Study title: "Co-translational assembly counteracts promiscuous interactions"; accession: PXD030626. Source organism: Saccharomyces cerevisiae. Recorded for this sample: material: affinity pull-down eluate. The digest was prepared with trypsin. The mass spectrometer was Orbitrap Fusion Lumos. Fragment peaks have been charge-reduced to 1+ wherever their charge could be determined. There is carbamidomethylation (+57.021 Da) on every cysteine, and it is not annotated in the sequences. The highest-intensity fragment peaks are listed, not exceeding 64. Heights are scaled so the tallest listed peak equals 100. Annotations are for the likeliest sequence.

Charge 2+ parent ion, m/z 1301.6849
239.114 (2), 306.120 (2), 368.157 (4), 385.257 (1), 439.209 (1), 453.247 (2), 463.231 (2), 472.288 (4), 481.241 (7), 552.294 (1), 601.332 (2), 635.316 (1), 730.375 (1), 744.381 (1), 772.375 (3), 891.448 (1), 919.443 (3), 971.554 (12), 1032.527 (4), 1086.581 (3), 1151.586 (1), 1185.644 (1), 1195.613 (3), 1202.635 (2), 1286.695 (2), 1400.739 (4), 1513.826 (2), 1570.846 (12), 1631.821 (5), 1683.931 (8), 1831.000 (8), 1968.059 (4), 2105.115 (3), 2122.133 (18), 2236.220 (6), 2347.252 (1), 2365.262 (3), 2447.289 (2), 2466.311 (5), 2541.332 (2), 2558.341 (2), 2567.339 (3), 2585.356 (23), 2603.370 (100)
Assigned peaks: y19 (2122.133), y14 (1570.846), y8 (971.554), y15 (1683.931), y16 (1831.000), b4 (481.241), b15 (1631.821), y12 (1400.739), y17 (1968.059), b3 (368.157), b9 (1032.527), y4 (472.288), b8 (919.443), b7 (772.375), y19-17 (2105.115), y9 (1086.581), b2 (239.114), y11 (1286.695), b4-18 (463.231), a4 (453.247), y5 (601.332), y13 (1513.826), b11 (1202.635), y22-18 (2447.289), y21-17 (2347.252), a8 (891.448), a7 (744.381), y10 (1185.644), b6 (635.316), internal-PGHF (439.209), y6 (730.375), internal-PGHFI (552.294), y3 (385.257)
Best candidate: HTELPGHFIGLNTVDKLEESPLR - confident, 99%
Modifications: none
Molecular formula: C116H184N32O36
Intensity explained: 46%
Bonds covered: 17 of 22
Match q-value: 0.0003
Neutral mass: 2601.355 Da
Stretches of unproven order: H1-T2, P5-G6, K16-L17, P21-R23